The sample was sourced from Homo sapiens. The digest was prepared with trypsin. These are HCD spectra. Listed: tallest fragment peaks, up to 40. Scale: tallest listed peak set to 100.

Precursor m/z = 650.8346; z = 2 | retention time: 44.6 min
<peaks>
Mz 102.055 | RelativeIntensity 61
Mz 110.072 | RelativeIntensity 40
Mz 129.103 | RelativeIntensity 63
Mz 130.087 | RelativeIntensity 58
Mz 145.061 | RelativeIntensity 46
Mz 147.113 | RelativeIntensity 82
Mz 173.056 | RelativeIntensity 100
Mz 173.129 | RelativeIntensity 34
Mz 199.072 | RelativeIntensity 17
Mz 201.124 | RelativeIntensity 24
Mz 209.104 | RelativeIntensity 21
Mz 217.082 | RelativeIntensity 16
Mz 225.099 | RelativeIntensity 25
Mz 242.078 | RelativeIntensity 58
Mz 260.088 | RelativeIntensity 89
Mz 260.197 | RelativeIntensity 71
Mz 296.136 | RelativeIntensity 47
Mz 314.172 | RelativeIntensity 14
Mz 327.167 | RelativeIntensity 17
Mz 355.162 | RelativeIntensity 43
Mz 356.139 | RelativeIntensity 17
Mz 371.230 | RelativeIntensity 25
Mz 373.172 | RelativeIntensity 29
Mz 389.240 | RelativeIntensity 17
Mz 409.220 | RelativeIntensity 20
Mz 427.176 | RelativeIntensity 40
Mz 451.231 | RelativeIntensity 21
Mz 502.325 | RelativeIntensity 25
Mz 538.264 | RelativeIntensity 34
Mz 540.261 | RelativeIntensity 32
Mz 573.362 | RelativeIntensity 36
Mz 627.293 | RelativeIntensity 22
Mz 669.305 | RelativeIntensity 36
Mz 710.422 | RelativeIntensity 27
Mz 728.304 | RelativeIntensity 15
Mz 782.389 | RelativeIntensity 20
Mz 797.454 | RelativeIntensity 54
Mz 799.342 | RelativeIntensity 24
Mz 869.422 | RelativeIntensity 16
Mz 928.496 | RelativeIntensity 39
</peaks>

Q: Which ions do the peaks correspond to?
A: 147.113 -> y1, 260.197 -> y2, 389.240 -> y3, 502.325 -> y4, 573.362 -> y5, 710.422 -> y6, 797.454 -> y7, 928.496 -> y8, 173.056 -> b1, 260.088 -> b2, 373.172 -> b3, 728.304 -> b6, 799.342 -> b7, 129.103 -> y1-H2O, 130.087 -> y1-NH3, 371.230 -> y3-H2O, 242.078 -> b2-H2O, 355.162 -> b3-H2O, 145.061 -> a1, 173.129 -> internal SL-CO, 201.124 -> internal SL, 209.104 -> internal HA, 225.099 -> internal SH, 296.136 -> internal SHA, 314.172 -> internal AIE, 356.139 -> internal MSH, 409.220 -> internal SHAI, 427.176 -> internal MSHA, 451.231 -> internal HAIE, 102.055 -> imm E, 110.072 -> imm H

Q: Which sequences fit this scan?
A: (+43.01)-ESLMSHAIELK
Reliability: 0.99
Other contenders: -

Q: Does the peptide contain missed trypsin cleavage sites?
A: No missed sites.